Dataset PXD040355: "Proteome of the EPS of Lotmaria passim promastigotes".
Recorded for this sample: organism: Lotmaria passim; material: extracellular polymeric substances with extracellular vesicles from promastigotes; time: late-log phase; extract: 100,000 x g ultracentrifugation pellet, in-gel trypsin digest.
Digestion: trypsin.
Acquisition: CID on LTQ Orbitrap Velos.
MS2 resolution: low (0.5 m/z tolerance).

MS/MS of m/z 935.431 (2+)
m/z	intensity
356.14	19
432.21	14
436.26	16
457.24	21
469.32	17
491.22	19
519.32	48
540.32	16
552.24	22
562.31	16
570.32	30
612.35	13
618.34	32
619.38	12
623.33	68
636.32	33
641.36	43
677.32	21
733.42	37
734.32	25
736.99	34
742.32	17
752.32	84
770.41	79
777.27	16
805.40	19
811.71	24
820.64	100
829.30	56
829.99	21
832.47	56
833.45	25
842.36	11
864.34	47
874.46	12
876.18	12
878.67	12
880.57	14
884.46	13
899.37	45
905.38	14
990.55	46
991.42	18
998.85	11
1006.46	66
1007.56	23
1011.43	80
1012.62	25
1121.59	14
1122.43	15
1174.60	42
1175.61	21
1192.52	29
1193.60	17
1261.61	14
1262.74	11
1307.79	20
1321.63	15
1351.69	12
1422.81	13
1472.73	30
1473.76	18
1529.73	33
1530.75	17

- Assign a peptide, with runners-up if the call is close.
  LVQGPNSYFMDVSC[Carbamidomethyl]PR (99%)

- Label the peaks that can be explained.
  * 432.21 = y3
* 519.32 = y4
* 618.34 = y5
* 619.38 = y5 13C
* 733.42 = y6
* 736.99 = y12^2
* 829.30 = y14^2
* 864.34 = y7
* 1006.46 = b9
* 1007.56 = b9 13C
* 1011.43 = y8
* 1012.62 = y8 13C
* 1174.60 = y9
* 1175.61 = y9 13C
* 1261.61 = y10
* 1262.74 = y10 13C
* 1351.69 = b12
* 1472.73 = y12
* 1473.76 = y12 13C
* 1529.73 = y13
* 1530.75 = y13 13C

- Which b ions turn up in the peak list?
  b9 and b12.

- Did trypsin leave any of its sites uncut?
  No site was missed.

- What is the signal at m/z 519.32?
  The identity of the m/z 519.32 peak is y4: the last 4 residues (SCPR), charge 1+.

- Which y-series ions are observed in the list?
  y3, y4, y5, y6, y7, y8, y9, y10, y12, y13 and y14.